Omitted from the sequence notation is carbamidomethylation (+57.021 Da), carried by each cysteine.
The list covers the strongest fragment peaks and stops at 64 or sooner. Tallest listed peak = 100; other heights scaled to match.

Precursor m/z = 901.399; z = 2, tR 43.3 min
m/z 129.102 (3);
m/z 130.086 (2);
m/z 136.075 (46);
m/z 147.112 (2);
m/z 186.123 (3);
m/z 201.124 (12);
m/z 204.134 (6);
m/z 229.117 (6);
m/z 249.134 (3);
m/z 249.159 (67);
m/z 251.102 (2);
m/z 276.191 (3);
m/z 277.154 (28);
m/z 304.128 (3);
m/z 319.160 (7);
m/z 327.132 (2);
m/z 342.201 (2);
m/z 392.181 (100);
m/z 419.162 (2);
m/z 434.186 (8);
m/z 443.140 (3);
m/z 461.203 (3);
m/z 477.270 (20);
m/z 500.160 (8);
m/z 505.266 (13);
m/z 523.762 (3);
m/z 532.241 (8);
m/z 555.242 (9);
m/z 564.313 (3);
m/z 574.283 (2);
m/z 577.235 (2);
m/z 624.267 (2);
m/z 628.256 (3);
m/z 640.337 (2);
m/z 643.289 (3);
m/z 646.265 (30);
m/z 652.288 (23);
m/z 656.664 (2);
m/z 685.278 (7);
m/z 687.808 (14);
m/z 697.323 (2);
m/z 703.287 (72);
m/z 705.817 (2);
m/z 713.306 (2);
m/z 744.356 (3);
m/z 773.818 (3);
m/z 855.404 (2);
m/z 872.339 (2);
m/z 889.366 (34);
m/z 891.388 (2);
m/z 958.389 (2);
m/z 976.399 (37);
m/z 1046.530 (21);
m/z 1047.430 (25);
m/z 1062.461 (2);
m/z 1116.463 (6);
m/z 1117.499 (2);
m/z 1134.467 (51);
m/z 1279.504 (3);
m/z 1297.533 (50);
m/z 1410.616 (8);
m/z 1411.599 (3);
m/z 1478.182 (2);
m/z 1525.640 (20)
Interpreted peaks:
mz,ion
129.102,y1-H2O
130.086,y1-NH3
136.075,imm(Y)
147.112,y1
186.123,y2-H2O
201.124,int. ID-CO
204.134,y2
229.117,int. ID
249.159,a2
251.102,int. YS
277.154,b2
319.160,y3
342.201,int. IDI
392.181,b3
434.186,y4
443.140,int. PDDD
477.270,a4
500.160,int. PDDDG
505.266,b4
628.256,y6-H2O
646.265,y6
685.278,y7-H2O
703.287,y7
705.817,y13^2
872.339,y8-NH3
889.366,y8
958.389,y9-H2O
976.399,y9
1047.430,y10
1116.463,y11-H2O
1134.467,y11
1297.533,y12
1410.616,y13
1525.640,y14
Peptide: YIDIYSASWGPDDDGK (confidence 0.99)
Chemical formula: C81H112N18O29; Explained intensity: 83%; Cleavages seen: 13 of 15; From protein: Proprotein convertase subtilisin/kexin type 6 (PCSK6, P29122); Position in protein: 298-313; Organism: Homo sapiens

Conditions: The analysed material came from Homo sapiens. Peptides were fragmented with HCD.